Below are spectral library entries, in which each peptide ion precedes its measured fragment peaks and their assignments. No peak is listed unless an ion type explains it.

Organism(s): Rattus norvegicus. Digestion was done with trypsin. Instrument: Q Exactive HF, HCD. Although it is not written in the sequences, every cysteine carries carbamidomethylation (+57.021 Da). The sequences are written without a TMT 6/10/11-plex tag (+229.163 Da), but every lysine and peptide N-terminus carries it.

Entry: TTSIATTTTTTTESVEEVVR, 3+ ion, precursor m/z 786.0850
175.1205 55 y1
185.0922 86 internal TT-H2O
203.1028 19 internal TT
230.1705 68 tag ion
274.1879 18 y2
373.2569 20 y3
502.2985 34 y4
519.3002 21 b3
631.3419 53 y5
632.3826 78 b4
703.4203 100 b5
730.4106 40 y6
804.4673 64 b6
817.4417 97 y7
887.5090 31 b7-H2O
905.5185 33 b7
946.4847 72 y8
988.5450 21 b8-H2O
1006.5605 17 b8
1047.5347 76 y9
1089.5955 16 b9-H2O
1148.5836 67 y10
1249.6300 43 y11
1350.6809 26 y12
How sure: almost certain